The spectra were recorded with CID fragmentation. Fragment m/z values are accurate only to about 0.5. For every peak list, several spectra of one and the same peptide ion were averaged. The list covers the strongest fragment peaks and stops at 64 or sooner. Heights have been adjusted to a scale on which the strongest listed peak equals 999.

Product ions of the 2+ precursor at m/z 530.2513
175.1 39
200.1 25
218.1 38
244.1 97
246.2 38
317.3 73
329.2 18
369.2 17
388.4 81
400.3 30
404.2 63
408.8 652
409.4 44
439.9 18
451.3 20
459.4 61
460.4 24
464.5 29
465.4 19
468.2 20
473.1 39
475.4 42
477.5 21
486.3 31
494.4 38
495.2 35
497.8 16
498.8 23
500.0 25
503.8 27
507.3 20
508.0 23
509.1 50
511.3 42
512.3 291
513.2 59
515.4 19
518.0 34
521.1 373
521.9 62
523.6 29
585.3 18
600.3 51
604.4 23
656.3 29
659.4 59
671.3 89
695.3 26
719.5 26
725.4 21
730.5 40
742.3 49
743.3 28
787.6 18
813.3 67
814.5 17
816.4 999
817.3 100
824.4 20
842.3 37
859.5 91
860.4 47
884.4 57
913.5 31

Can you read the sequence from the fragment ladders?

The neutral mass of the precursor (m/z 530.2513, 2+) is 1058.488 Da.

y series read C-terminus first; origin at water plus a proton (19.018):
y2 218.1: +199.1 = a gap, perhaps A + K/Q
y3 317.3: +99.2 = V
y4 404.2: +86.9 = S
y5 475.4: +71.2 = A
y6 604.4: +129.0 = E
y7 719.5: +115.1 = D
y8 816.4: +96.9 = P
Remainder from the last y ion to MH+: 243.1 = a gap, perhaps D + K/Q, or E + N, or G + W, or R + S

In the b series, reading runs from the N-terminus and begins at a proton (1.007):
b? 244.1: +243.1 = a gap, perhaps D + K/Q, or E + N, or G + W, or R + S
b? 585.3: +341.2 = an unresolved gap
b? 656.3: +71.0 = A
b? 842.3: +186.0 = a gap, perhaps W, or A + D, or E + G, or S + V
b? 913.5: +71.2 = A
From the final b ion to the full peptide (MH+, water subtracted): 128.0 = K/Q

From these steps alone: [243.1]PDEASVA(K/Q).

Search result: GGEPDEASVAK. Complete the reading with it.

GGE weighs 243.086, for the gap of 243.1.
Its calculated mass is 1058.488 Da, and the precursor gives 1058.488.

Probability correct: 99%
Peaks accounted for:
200.1  y2-H2O
218.1  y2
244.1  b3
317.3  y3
404.2  y4
408.8  y8^2
475.4  y5
521.1  precursor-H2O^2
585.3  b6
604.4  y6
656.3  b7
719.5  y7
725.4  b8-H2O
816.4  y8
817.3  y8 iso1
842.3  b9
913.5  b10